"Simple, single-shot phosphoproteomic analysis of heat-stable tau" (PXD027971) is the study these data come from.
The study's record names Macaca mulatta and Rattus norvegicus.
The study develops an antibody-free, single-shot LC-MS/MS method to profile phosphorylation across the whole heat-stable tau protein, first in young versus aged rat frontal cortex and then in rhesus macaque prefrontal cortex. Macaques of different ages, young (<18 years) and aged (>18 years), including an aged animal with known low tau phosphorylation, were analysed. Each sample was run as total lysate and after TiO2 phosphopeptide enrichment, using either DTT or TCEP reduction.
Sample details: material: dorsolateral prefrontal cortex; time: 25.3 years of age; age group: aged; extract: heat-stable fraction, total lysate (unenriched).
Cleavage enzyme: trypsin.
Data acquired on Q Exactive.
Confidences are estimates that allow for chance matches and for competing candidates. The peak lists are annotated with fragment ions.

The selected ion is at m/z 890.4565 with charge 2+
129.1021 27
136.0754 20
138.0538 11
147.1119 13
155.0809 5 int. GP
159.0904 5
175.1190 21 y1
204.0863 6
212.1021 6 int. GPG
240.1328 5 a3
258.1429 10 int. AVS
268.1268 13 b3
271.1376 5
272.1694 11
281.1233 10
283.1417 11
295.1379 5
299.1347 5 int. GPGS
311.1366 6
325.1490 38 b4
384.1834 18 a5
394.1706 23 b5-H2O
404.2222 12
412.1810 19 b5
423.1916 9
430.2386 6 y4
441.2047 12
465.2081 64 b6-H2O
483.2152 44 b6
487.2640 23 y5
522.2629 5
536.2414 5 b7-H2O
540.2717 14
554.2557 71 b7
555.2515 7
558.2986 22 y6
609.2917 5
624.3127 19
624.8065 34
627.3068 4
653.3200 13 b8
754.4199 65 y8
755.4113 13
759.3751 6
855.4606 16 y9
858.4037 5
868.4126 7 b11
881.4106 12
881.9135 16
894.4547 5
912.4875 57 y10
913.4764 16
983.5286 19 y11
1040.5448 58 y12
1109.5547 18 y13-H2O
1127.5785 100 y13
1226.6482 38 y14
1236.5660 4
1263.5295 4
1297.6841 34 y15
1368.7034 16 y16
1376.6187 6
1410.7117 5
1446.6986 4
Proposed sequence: (ac)-AGPGSAAVSGAGTPVAGPTGR
Reliability: very strong
Modified residues: acetylation on the N-terminus | Precursor mass error: +4.1 ppm | Explained intensity: 71% | Backbone bonds with an ion: 15 of 20 | Precursor neutral mass: 1778.898 Da